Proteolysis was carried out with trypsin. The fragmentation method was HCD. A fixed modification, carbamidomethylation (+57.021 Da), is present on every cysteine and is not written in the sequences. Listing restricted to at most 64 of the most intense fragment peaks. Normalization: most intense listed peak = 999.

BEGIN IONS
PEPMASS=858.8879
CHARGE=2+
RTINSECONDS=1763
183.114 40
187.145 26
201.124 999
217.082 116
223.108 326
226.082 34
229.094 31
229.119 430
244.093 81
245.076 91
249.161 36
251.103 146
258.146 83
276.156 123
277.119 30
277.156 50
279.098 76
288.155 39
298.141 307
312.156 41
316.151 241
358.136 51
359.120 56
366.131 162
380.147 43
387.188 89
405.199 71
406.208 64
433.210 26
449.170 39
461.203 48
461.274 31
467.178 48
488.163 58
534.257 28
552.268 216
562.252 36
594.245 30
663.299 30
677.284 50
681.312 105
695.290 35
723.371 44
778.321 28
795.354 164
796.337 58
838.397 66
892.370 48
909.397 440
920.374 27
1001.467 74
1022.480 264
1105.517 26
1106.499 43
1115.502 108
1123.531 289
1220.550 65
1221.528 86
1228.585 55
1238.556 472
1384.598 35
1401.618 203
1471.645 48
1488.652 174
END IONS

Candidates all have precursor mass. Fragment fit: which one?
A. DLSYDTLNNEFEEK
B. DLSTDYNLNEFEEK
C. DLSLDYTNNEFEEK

A

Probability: 0.99
Interpreted peaks:
  201.12 a2
  217.08 int DT
  223.11 int SY-CO
  226.08 int NE-H2O
  229.09 int NN
  229.12 b2
  244.09 int NE
  251.10 int SY
  258.15 y2-H2O
  276.16 y2
  277.12 int EF
  279.10 int YD
  288.16 a3
  298.14 b3-H2O
  316.15 b3
  358.14 int NNE
  366.13 int SYD
  380.15 int YDT
  387.19 y3-H2O
  405.20 y3
  461.20 b4-H2O
  467.18 int SYDT
  534.26 y4-H2O
  552.27 y4
  594.25 b5
  663.30 y5-H2O
  677.28 b6-H2O
  681.31 y5
  695.29 b6
  778.32 y6-NH3
  795.35 y6
  892.37 y7-NH3
  909.40 y7
  1022.48 y8
  1105.52 y9-H2O
  1106.50 y9-NH3
  1123.53 y9
  1220.55 y10-H2O
  1221.53 y10-NH3
  1238.56 y10
  1384.60 y11-NH3
  1401.62 y11
  1488.65 y12
Looks chimeric with: DENELNYDFDNSLK/2 at m/z 858.38, with b2 245.08, b3 359.12, y4 461.27, b4 488.16, y6 723.37, y7 838.40, y9 1115.50, y10 1228.59